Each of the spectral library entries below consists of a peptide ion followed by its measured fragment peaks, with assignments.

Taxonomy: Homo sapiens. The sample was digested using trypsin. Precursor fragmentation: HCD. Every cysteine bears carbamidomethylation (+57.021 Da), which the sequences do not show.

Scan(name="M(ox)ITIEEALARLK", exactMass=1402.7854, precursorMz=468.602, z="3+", productMz=[1042.655, 929.542, 911.566, 801.518, 800.500, 740.377, 733.368, 671.455, 670.360, 669.346, 633.873, 628.898, 604.303, 600.419, 597.356, 577.341, 572.340, 563.343, 540.304, 522.325, 521.817, 487.335, 475.265, 473.229, 465.274, 462.939, 457.255, 456.777, 456.268, 447.269, 441.604, 441.272, 422.922, 416.301, 411.259, 400.757, 391.747, 362.173, 359.244, 344.182, 341.230, 338.209, 336.231, 330.132, 310.214, 300.714, 298.177, 261.126, 259.094, 243.134, 241.083, 233.132, 215.139, 197.129, 187.144, 169.134, 147.113, 141.102, 130.086, 130.050, 130.033, 124.112, 120.081, 102.055], rel_int=[5, 59, 6, 9, 35, 12, 9, 43, 7, 20, 14, 8, 13, 65, 6, 5, 49, 7, 15, 9, 23, 83, 7, 6, 33, 5, 8, 7, 18, 70, 8, 7, 6, 9, 10, 6, 10, 15, 5, 8, 5, 11, 16, 4, 6, 18, 5, 21, 8, 8, 4, 100, 33, 9, 67, 41, 13, 5, 7, 4, 5, 5, 4, 43], annotation=["", "y8", "", "", "y7", "", "", "y6", "", "b6-CH4SO", "", "", "b5", "y5", "", "", "y10++", "", "b5-CH4SO", "", "y9++", "y4", "b4", "", "y8++", "", "", "", "y8-H2O++", "parent-CH4SO+++", "", "", "", "y3", "b4-CH4SO", "y7++", "y7-H2O++", "b3", "", "TIE internal", "LAR internal", "", "y6++", "EEA internal", "", "y5++", "b3-CH4SO", "b2", "EE internal", "IE internal", "EE-H2O internal", "a2", "IT internal", "b2-CH4SO", "IT-CO internal", "", "y1", "", "y1-NH3", "", "", "", "", "immonium E"])
Confidence in the match: 99%

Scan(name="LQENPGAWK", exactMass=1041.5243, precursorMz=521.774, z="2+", productMz=[929.459, 912.427, 895.417, 860.416, 844.490, 801.394, 784.376, 783.384, 766.351, 745.421, 672.352, 655.299, 628.300, 559.303, 558.308, 509.206, 496.988, 487.971, 469.211, 465.956, 464.961, 461.254, 456.225, 452.179, 451.192, 448.205, 417.038, 416.041, 412.202, 404.231, 384.206, 380.160, 371.196, 361.030, 355.127, 346.976, 345.979, 333.193, 301.061, 299.064, 283.052, 272.174, 258.111, 242.151, 239.096, 226.121, 225.125, 214.156, 209.105, 208.098, 200.104, 175.121, 168.057, 167.056, 159.093, 155.083, 149.046, 147.114, 131.119, 130.087, 129.103, 120.082, 113.072, 110.072], rel_int=[13, 37, 3, 3, 8, 100, 8, 16, 3, 4, 28, 4, 4, 16, 89, 8, 4, 3, 4, 7, 34, 11, 29, 3, 3, 4, 17, 3, 8, 7, 9, 4, 10, 9, 4, 13, 4, 26, 61, 43, 4, 9, 3, 48, 4, 9, 27, 3, 3, 8, 11, 9, 4, 15, 10, 3, 4, 19, 42, 8, 23, 3, 3, 8], annotation=["y8", "y8-NH3", "", "", "", "y7", "", "y7-H2O", "", "", "y6", "", "", "", "y5", "", "", "", "QENP internal", "", "", "y4", "y8-H2O++", "", "", "", "", "", "PGAW internal", "y3", "", "", "b3", "", "", "", "", "y2", "", "", "", "", "QE internal", "b2", "", "PGA internal", "b2-NH3", "a2", "", "", "", "", "", "", "immonium W", "PG internal", "", "y1", "", "y1-NH3", "y1-H2O", "", "", ""])
Confidence in the match: 99%

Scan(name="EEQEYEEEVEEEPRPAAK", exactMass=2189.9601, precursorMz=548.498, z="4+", productMz=[1026.521, 897.479, 870.391, 852.389, 768.445, 741.349, 662.305, 639.393, 563.300, 516.192, 513.764, 511.301, 504.761, 498.178, 369.140, 352.112, 304.160, 290.145, 283.185, 266.158, 259.091, 258.108, 245.076, 243.133, 241.081, 240.098, 235.107, 231.097, 229.118, 229.099, 218.150, 217.081, 215.139, 213.087, 207.113, 201.123, 201.105, 199.071, 197.128, 195.076, 187.107, 187.071, 185.127, 183.113, 175.119, 173.128, 173.056, 170.060, 159.091, 155.127, 147.112, 143.118, 137.116, 136.076, 134.045, 130.086, 130.065, 130.050, 129.102, 129.066, 120.081, 110.071, 102.055, 101.071], rel_int=[13, 14, 31, 8, 8, 19, 8, 34, 11, 7, 12, 9, 8, 10, 20, 7, 9, 10, 8, 10, 28, 15, 14, 8, 42, 9, 15, 17, 17, 12, 9, 9, 14, 16, 7, 32, 77, 8, 9, 9, 9, 9, 10, 14, 30, 8, 9, 9, 19, 10, 26, 9, 13, 100, 8, 18, 8, 14, 44, 9, 34, 12, 67, 13], annotation=["y9", "y8", "", "", "", "", "", "y6", "y10++", "b4", "y9++", "", "y9-H2O++", "b4-H2O", "b3-H2O", "", "", "", "", "", "b2", "EQ internal", "", "", "b2-H2O", "EQ-H2O internal", "", "a2", "EV internal", "", "y2", "", "", "", "", "y2-NH3", "", "", "", "", "", "", "", "", "", "", "", "", "", "", "y1", "", "", "immonium Y", "", "y1-NH3", "", "", "y1-H2O", "", "", "", "a1", "immonium Q"])
Confidence in the match: 99%

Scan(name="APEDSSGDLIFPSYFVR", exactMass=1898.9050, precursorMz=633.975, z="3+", productMz=[1039.477, 1028.556, 985.444, 915.475, 872.363, 866.427, 854.353, 844.367, 801.326, 768.405, 759.279, 741.269, 688.243, 671.352, 642.236, 615.392, 611.244, 597.381, 584.320, 579.371, 528.260, 466.348, 458.240, 429.162, 421.256, 413.168, 384.706, 344.182, 342.130, 300.156, 263.139, 261.160, 235.108, 233.166, 231.098, 227.176, 227.103, 221.303, 221.290, 217.134, 207.113, 203.103, 201.124, 199.181, 190.051, 188.202, 185.092, 183.150, 182.081, 175.119, 165.055, 159.092, 157.134, 157.098, 147.113, 136.076, 130.087, 129.102, 120.081, 116.071, 110.072, 104.054, 103.055, 102.056], rel_int=[4, 4, 9, 35, 24, 2, 8, 7, 4, 100, 24, 5, 6, 28, 4, 13, 5, 6, 10, 5, 6, 3, 6, 4, 3, 4, 39, 5, 6, 2, 19, 7, 2, 7, 10, 5, 4, 14, 3, 4, 4, 2, 4, 5, 5, 4, 6, 4, 9, 13, 7, 7, 7, 5, 5, 17, 4, 7, 93, 4, 6, 2, 7, 5], annotation=["", "y8", "b10", "y7", "b9", "", "b9-H2O", "a9", "", "y6", "b8", "b8-H2O", "", "y5", "", "", "", "", "y4", "", "", "", "y7++", "PEDS internal", "y3", "b4", "y6++", "", "PED internal", "", "", "IF internal", "", "IF-CO internal", "", "LI internal", "PE internal", "", "", "", "", "", "", "LI-CO internal", "", "", "PS internal", "", "", "y1", "", "", "", "PS-CO internal", "", "immonium Y", "", "", "immonium F", "", "", "", "", "immonium E"])
Confidence in the match: 99%